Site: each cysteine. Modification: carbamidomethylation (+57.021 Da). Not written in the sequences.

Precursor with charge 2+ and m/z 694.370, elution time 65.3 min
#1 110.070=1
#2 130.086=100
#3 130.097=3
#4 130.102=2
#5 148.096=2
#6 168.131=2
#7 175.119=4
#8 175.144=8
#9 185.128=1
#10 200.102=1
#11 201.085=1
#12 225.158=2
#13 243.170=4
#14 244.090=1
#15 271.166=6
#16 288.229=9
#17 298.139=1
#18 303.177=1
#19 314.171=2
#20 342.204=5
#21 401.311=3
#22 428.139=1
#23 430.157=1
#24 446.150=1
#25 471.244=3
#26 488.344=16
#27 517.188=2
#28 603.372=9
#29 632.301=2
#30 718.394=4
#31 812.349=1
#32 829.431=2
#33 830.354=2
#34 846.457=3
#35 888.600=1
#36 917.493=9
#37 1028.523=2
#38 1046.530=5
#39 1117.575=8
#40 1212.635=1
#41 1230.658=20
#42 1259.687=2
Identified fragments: 175.144: y_1 | 288.229: y_2 | 401.311: y_3 | 488.344: y_4 | 603.372: y_5 | 718.394: y_6 | 846.457: y_7 | 917.493: y_8 | 1046.530: y_9 | 1117.575: y_10 | 1230.658: y_11 | 271.166: b_2 | 342.204: b_3 | 471.244: b_4 | 829.431: y_7-NH3 | 1028.523: y_9-H2O | 130.086: a_1 | 243.170: a_2 | 185.128: internal LA | 200.102: internal AQ | 201.085: internal AE | 314.171: internal LAE | 430.157: internal AQDD | 446.150: internal QDDS
Peptide: [Dimethyl]-ELAEAQDDSILK[Dimethyl]
Confidence in the match: 90%
Monoisotopic mass: 1386.7242 Da
Bonds covered: 11 of 11
Protein: ATP synthase F(0) complex subunit e, mitochondrial (Atp5me, Q06185)
Position in protein: 60-71
Measured neutral mass: 1386.725 Da
Stretches of unproven order: none

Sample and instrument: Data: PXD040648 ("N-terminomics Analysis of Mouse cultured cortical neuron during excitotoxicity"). The sample was taken from Mus musculus. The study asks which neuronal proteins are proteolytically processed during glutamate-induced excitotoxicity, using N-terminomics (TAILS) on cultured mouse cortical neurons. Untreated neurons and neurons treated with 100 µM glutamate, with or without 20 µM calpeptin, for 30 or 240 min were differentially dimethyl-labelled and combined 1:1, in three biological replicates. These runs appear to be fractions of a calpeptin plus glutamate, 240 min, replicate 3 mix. The sample: strain: C57BL/6; material: primary cortical neurons (embryonic, 7 days in vitro); medium: neurobasal medium with B27; extract: N-terminal peptide enrichment (TAILS); fraction: fraction 1. The protease used was trypsin. Fragmentation by HCD; spectra measured on LTQ Orbitrap.